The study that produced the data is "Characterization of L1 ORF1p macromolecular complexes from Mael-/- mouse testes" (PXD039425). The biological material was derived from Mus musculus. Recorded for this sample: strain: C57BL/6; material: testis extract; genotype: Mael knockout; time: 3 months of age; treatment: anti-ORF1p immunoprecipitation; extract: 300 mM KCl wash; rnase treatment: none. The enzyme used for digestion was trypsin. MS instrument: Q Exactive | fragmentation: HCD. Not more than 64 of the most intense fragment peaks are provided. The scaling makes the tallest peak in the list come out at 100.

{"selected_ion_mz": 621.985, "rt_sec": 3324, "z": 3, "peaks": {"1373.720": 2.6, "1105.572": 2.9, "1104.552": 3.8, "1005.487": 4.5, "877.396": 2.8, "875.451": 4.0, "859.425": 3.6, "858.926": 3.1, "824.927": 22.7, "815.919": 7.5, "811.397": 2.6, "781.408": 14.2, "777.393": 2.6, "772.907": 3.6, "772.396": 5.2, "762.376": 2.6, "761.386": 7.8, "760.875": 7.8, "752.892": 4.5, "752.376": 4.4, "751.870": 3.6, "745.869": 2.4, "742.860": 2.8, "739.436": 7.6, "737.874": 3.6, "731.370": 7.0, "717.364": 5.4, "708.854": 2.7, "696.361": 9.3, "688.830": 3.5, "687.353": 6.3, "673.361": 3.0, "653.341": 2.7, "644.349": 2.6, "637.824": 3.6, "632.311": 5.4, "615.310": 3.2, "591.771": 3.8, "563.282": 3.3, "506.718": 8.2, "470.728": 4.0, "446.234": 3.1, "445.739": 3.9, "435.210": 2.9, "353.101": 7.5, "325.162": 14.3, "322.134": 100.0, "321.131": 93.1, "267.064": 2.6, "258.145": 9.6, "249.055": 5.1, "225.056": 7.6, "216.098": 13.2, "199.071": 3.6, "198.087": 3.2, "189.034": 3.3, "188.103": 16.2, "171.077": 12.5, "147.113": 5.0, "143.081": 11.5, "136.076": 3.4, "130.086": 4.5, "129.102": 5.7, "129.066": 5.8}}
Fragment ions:
y1 +K 147.113
y7 739.436
y9 +D(ca)L 1005.487
y10 +V 1104.552
y13^2+ +SSL 696.361
y14^2+ +L 752.892
y15^2+ +G 781.408
y16^2+ +S 824.927
y17^2+ +T 875.451
b2 +NT 216.098
y1-18 129.102
y1-17 130.086
y2-18 258.145
y13-18^2+ 687.353
y15-18^2+ 772.396
y15-17^2+ 772.907
y16-18^2+ 815.919
b2-18 198.087
b2-17 199.071
a2 188.103
Ranked matches:
1. NTSGLSSLVDLGPPLVEK, carrying a calcium ion in place of two protons (+37.947 Da) at an undetermined site [fairly confident, 90%]
Neutral mass: 1862.933 Da